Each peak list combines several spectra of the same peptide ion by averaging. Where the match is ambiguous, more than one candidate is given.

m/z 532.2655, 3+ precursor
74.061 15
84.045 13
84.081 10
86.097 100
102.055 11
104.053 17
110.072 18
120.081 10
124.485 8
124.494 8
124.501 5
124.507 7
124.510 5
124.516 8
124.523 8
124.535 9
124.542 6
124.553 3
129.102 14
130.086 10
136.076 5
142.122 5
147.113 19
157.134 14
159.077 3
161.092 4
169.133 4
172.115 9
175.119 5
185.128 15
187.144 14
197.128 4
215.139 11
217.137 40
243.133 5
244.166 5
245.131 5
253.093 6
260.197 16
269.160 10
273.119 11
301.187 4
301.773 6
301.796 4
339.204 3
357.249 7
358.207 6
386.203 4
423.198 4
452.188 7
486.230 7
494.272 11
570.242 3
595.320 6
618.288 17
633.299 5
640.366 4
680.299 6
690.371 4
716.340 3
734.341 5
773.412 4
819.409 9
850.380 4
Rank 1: HGDAALDAASDSVRPL (60%)
Peak labels:
mz,ion
86.097,imm. L/I
110.072,imm. H
452.188,b5
680.299,b7
773.412,y7

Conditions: Origin (species): Escherichia coli. Tandem mass spectra were obtained by HCD.